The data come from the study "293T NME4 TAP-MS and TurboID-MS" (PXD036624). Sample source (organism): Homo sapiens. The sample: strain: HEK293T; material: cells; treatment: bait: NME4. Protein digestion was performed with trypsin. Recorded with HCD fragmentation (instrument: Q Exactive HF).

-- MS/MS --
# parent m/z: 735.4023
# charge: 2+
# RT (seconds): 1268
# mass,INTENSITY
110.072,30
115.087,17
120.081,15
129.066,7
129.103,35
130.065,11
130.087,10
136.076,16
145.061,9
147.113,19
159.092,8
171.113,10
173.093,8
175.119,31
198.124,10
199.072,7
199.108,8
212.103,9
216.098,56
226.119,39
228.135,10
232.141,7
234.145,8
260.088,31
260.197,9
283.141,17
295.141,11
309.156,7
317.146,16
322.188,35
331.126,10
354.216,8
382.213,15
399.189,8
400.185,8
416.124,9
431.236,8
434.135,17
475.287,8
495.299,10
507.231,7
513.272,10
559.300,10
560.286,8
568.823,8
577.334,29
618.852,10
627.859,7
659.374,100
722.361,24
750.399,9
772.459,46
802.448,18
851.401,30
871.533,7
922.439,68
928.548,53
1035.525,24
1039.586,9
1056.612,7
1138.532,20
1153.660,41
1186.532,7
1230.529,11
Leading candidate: TNTPQGVLPSSQLK
Conf.: 0.99
Could also be: none in contention
Modifications: none; Bonds covered: 10 of 13; Species: Homo sapiens; Order not shown by the fragments: T1-N2, P9-S10, S11-Q12
Peaks accounted for: 147.11 = y1, 260.20 = y2, 475.29 = y4, 659.37 = y6, 772.46 = y7, 871.53 = y8, 928.55 = y9, 1056.61 = y10, 1153.66 = y11, 577.33 = y11^2, 627.86 = y12^2, 216.10 = b2, 317.15 = b3, 129.10 = y1-H2O, 130.09 = y1-NH3, 1039.59 = y10-NH3, 568.82 = y11-NH3^2, 618.85 = y12-H2O^2, 199.07 = b2-NH3, 283.14 = internal PQG, 382.21 = internal PQGV, 400.19 = internal PSSQ, 513.27 = internal PSSQL